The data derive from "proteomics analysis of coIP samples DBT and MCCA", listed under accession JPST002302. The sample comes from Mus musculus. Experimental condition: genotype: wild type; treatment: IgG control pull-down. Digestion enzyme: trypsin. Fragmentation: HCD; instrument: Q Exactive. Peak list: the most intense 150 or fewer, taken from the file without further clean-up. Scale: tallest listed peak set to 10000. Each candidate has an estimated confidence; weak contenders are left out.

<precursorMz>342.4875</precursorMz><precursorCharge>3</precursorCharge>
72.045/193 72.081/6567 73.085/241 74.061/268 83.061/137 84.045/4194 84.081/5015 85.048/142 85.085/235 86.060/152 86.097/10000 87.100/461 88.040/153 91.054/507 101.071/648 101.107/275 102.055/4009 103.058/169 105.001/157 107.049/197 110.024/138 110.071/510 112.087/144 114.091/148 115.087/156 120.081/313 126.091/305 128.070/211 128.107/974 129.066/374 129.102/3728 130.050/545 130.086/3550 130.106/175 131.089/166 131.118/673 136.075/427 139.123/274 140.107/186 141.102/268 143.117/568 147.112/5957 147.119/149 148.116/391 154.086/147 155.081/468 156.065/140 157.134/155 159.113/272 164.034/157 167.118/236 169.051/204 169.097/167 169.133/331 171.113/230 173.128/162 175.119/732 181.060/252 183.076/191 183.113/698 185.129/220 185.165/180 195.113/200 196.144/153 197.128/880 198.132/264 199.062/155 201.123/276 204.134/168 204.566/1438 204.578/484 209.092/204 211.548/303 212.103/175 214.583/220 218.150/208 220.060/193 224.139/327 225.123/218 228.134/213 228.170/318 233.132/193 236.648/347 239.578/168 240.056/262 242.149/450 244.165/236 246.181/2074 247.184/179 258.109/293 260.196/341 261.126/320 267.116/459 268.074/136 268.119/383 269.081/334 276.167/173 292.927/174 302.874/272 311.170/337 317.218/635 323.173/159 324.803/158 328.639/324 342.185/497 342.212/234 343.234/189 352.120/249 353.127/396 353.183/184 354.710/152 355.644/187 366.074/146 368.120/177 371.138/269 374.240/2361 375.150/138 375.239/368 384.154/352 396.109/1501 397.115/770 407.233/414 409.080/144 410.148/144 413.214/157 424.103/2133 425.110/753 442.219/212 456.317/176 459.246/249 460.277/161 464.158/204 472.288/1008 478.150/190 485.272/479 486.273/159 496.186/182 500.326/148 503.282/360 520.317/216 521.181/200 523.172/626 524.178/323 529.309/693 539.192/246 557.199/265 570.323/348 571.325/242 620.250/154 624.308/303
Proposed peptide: LQEVEGAVK, carrying an iron(III) ion in place of three protons (+52.911 Da) at an undetermined site
Confidence: 90%
Lower-ranked matches: none
From protein: Myosin-11 (Myh11, O08638) | Residues: 1801-1809 | Protein's organism: Mus musculus | Observed mass: 1024.441 Da
Explained peaks:
ion	m/z
V immonium	72.081
V immonium isotope	73.085
y1(2+)	74.061
E-H2O immonium	84.045
K-NH3 immonium	84.081
E-H2O immonium isotope	85.048
K-NH3 immonium isotope	85.085
L/I immonium	86.097
L/I immonium isotope	87.100
Q immonium	101.071
K immonium	101.107
E immonium	102.055
E immonium isotope	103.058
int(GA)	129.066
y1-H2O	129.102
y1-NH3	130.086
y1-H2O isotope	130.106
y1-NH3 isotope	131.089
int(AV-CO)	143.117
y1	147.112
y1 isotope	148.116
y3(2+)	159.113
int(AV)	171.113
b2-H2O	224.139
b2-NH3	225.123
int(GAV)	228.134
y2-H2O	228.170
b2	242.149
y2	246.181
y2 isotope	247.184
int(EGA)	258.109
y3	317.218
y4	374.240
y4 isotope	375.239
a3	396.109
a3 isotope	397.115
b3	424.103
b3 isotope	425.110
y5-H2O	485.272
y5-H2O isotope	486.273
y5	503.282
b4	523.172
b4 isotope	524.178